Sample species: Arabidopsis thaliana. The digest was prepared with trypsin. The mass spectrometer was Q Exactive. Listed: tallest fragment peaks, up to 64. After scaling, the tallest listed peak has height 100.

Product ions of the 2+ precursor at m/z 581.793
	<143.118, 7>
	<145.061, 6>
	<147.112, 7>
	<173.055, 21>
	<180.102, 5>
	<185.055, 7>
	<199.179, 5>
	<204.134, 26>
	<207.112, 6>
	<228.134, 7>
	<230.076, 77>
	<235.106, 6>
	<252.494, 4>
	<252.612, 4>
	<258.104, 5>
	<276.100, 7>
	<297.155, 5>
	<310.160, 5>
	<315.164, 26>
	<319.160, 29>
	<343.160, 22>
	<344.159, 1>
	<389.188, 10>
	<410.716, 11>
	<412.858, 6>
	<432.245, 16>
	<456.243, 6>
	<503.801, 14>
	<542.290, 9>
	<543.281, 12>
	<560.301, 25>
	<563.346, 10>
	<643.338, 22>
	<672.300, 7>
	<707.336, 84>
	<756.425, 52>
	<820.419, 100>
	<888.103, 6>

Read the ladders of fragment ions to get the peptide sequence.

The precursor at m/z 581.793, charge 2+, has a neutral mass of 1161.571 Da.

Reading from the C-terminal end, the y series starts at water plus a proton (19.018):
y1 147.112: +128.094 = K
y2 204.134: +57.022 = G
y3 319.160: +115.026 = D
y4 432.245: +113.085 = L/I
y5 560.301: +128.056 = Q
y6 707.336: +147.035 = M(+15.99)
y7 820.419: +113.083 = L/I
Gap from the last y ion to MH+: 342.16 = an open gap

b fragments, read from the N-terminus, starting with one proton (1.007):
b2 173.055: +172.048 = perhaps D + G (order unknown)
b3 230.076: +57.021 = G
b4 343.160: +113.084 = L/I
b5 456.243: +113.083 = L/I

Reading, N- to C-terminus: {172.048}GLLM[+15.9949]QLDGK (unresolved stretches are given as masses). L = Leu or Ile.

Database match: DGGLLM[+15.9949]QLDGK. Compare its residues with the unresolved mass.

The gap of 172.048 is DG, calculated 172.048.
Its calculated mass is 1161.570 Da, and the precursor gives 1161.571.

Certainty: 99%
Fragment annotation:
- 145.061: a2
- 147.112: y1
- 173.055: b2
- 204.134: y2
- 228.134: GGL internal
- 230.076: b3
- 276.100: M[+15.9949]Q internal
- 315.164: a4
- 319.160: y3
- 343.160: b4
- 410.716: y7^2
- 432.245: y4
- 456.243: b5
- 542.290: y5-H2O
- 543.281: y5-NH3
- 560.301: y5
- 643.338: y6-CH4SO
- 707.336: y6
- 756.425: y7-CH4SO
- 820.419: y7